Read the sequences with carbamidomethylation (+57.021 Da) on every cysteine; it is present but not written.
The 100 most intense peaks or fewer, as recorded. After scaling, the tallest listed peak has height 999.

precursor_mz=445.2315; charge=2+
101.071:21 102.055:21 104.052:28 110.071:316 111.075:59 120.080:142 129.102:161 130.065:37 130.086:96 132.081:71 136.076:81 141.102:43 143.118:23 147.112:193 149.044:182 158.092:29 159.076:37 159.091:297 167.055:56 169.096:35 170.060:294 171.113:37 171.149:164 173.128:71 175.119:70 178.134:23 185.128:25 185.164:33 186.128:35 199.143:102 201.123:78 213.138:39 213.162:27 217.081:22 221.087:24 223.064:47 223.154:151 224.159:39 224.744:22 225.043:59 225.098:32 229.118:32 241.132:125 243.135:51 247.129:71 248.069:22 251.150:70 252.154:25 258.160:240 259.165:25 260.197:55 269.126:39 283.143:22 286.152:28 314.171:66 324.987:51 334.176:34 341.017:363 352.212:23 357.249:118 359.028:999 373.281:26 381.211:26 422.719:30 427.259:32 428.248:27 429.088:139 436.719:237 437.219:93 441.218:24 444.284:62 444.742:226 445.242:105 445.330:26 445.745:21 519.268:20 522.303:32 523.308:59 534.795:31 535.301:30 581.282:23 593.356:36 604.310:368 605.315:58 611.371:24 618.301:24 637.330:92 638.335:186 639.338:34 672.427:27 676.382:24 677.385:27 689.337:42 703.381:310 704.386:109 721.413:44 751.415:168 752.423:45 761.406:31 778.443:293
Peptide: WVCSPLK, 0.98
Mods: only the fixed ones | Formula: C41H64N10O10S | Calculated monoisotopic mass: 888.4528 Da | Precursor mass error: -4.8 ppm | Explained intensity: 27% | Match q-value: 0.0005 | Order taken from the database: C3-S4
Ion assignments:
| m/z | ion |
|---|---|
| 129.102 | y1-H2O |
| 130.086 | y1-NH3 |
| 147.112 | y1 |
| 159.091 | W immonium |
| 258.160 | a2 |
| 259.165 | a2 isotope |
| 260.197 | y2 |
| 286.152 | b2 |
| 357.249 | y3 |
| 427.259 | y4-NH3 |
| 436.719 | p-NH3^2 |
| 437.219 | p-NH3^2 isotope |
| 604.310 | y5 |
| 605.315 | y5 isotope |
| 703.381 | y6 |
| 704.386 | y6 isotope |

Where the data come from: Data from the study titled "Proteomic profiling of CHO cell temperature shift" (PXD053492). Sample source (organism): Cricetulus griseus. Recorded for this sample: strain: CHO-K1 (monoclonal antibody producing); material: cells; medium: SFM-II; treatment: temperature shift to 31 °C. Proteolysis was carried out with trypsin. Fragmentation: HCD; instrument: Orbitrap Eclipse.